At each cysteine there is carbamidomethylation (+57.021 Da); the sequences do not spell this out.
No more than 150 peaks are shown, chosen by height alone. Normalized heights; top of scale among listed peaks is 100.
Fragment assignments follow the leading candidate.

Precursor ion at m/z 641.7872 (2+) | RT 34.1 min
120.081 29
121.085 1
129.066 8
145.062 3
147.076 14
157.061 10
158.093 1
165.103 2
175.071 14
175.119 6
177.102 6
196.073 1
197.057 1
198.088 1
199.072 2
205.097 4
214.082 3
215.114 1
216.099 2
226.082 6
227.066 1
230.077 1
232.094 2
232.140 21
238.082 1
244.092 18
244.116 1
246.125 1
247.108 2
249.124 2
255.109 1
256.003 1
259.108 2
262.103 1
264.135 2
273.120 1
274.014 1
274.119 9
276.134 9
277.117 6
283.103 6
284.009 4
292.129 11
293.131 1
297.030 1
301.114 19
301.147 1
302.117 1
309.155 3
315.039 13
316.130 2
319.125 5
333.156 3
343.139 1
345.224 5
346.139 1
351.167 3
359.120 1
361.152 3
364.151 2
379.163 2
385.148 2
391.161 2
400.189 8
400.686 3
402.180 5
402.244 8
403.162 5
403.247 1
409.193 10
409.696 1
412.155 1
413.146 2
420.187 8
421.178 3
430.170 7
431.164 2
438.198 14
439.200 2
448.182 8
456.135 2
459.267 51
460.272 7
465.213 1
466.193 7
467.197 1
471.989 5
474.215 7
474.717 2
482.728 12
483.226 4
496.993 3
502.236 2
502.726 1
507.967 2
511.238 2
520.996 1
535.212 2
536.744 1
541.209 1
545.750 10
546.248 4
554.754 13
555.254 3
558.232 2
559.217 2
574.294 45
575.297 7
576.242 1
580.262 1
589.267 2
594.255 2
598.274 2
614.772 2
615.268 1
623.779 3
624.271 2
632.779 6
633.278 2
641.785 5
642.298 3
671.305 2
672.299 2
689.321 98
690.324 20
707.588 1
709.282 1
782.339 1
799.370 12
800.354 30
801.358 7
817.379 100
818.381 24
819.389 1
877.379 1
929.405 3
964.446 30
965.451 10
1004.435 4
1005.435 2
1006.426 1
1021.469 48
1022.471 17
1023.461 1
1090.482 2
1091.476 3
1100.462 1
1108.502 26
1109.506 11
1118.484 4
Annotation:
- 175.119: y1
- 232.140: y2
- 345.224: y3
- 402.244: y4
- 459.267: y5
- 574.294: y6
- 689.321: y7
- 817.379: y8
- 409.193: y8++
- 964.446: y9
- 482.728: y9++
- 1021.469: y10
- 511.238: y10++
- 1108.502: y11
- 554.754: y11++
- 598.274: y12++
- 175.071: b2
- 262.103: b3
- 319.125: b4
- 466.193: b5
- 594.255: b6
- 709.282: b7
- 158.093: y1-NH3
- 215.114: y2-NH3
- 671.305: y7-H2O
- 672.299: y7-NH3
- 799.370: y8-H2O
- 800.354: y8-NH3
- 400.189: y8-H2O++
- 474.215: y9-NH3++
- 1004.435: y10-NH3
- 502.236: y10-H2O++
- 502.726: y10-NH3++
- 1090.482: y11-H2O
- 1091.476: y11-NH3
- 545.750: y11-H2O++
- 589.267: y12-H2O++
- 157.061: b2-H2O
- 244.092: b3-H2O
- 301.114: b4-H2O
- 448.182: b5-H2O
- 576.242: b6-H2O
- 147.076: a2
- 438.198: a5
- 632.779: prec-H2O++
- 641.785: prec++
- 145.062: int SG
- 177.102: int GF-CO
- 205.097: int GF
- 214.082: int SSG-H2O
- 230.077: int DGG
- 232.094: int SSG
- 274.119: int SGF-H2O
- 276.134: int FQ
- 292.129: int SGF
- 333.156: int GFQ
- 359.120: int QDD
- 379.163: int SSGF
- 391.161: int FQD
- 420.187: int SGFQ
- 120.081: immonium F
- 121.085: immonium F isotope
- 293.131: int SGF isotope
- 302.117: b4-H2O isotope
- 400.686: y8-H2O++ isotope
- 403.247: y4 isotope
- 409.696: y8++ isotope
- 439.200: a5 isotope
- 460.272: y5 isotope
- 467.197: b5 isotope
- 474.717: y9-NH3++ isotope
- 483.226: y9++ isotope
- 546.248: y11-H2O++ isotope
- 555.254: y11++ isotope
- 575.297: y6 isotope
- 633.278: prec-H2O++ isotope
- 690.324: y7 isotope
- 801.358: y8-NH3 isotope
- 818.381: y8 isotope
- 819.389: y8 2nd isotope
- 965.451: y9 isotope
- 1005.435: y10-NH3 isotope
- 1022.471: y10 isotope
- 1109.506: y11 isotope
Sequence: SSSGFQDDGGLGR (confidence 99%)
Formula: C51H79N17O22; Theoretical neutral mass: 1281.5586 Da; Precursor mass error: +1.0 ppm; Backbone bonds with an ion: 12 of 12; Protein: Cancer/testis antigen 55 (CT55, Q8WUE5); Species: Homo sapiens; Order not fixed by the main ion series: none

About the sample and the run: The sample was sourced from Homo sapiens. Cleavage enzyme: trypsin. Fragmentation by HCD.